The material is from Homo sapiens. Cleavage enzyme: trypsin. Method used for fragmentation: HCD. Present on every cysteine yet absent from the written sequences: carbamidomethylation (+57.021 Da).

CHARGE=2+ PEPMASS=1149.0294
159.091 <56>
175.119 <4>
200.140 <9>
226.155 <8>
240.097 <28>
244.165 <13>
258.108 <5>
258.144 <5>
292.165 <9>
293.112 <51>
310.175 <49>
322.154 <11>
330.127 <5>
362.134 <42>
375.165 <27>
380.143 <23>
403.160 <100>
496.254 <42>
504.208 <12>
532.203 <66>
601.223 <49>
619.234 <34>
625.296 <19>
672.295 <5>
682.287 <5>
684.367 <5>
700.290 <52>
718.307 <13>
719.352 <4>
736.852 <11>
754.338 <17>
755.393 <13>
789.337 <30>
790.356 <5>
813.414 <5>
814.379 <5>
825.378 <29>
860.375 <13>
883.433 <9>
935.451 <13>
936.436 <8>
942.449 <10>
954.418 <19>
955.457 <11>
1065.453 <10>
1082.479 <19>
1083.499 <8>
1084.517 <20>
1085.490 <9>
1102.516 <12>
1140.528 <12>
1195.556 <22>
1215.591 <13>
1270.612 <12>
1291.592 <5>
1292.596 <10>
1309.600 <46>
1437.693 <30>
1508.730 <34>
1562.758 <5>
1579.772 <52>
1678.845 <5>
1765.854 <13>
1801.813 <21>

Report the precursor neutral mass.
It comes to 2296.044 Da, via (m/z − 1.00728) × 2.

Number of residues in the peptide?
19 residues.

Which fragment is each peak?
y2 +YK at 310.175, y3 +W at 496.254, y4 +E at 625.296, y5 +E at 754.338, y6 +A at 825.378, y7 +E at 954.418, y8 +Q at 1082.479, y9 +L at 1195.556, y10 +N at 1309.600, y11 +K at 1437.693, y11^2+ at 719.352, y12 +A at 1508.730, y13 +A at 1579.772, y14 +V at 1678.845, y15 +S at 1765.854, y15^2+ at 883.433, b2 +(pyro)-QQ at 240.097, b3 +Y at 403.160, b4 +E at 532.203, b5 +S at 619.234, b6 +V at 718.307, b7 +A at 789.337, b8 +A at 860.375, b10 +KN at 1102.516, b11 +L at 1215.591, b13^2+ +QE at 736.852, b16 +AEE at 1801.813, y2-H2O at 292.165, y8-NH3 at 1065.453, y10-H2O at 1291.592, y13-NH3 at 1562.758, b5-H2O at 601.223, b6-H2O at 700.290, b10-NH3 at 1085.490, a3 at 375.165, a4 at 504.208, precursor-NH3^2+ at 1140.528, internal AK at 200.140, internal QE at 258.108, internal SVA at 258.144, internal YE at 293.112, internal EAE at 330.127, internal YES-H2O at 362.134, internal YES at 380.143, immonium W at 159.091

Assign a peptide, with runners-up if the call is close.
(pyro)-QQYESVAAKNLQEAEEWYK - 90%

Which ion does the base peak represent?
m/z: 403.160 | Ion: b3 | Description: the first 3 residues (QQY), charge 1+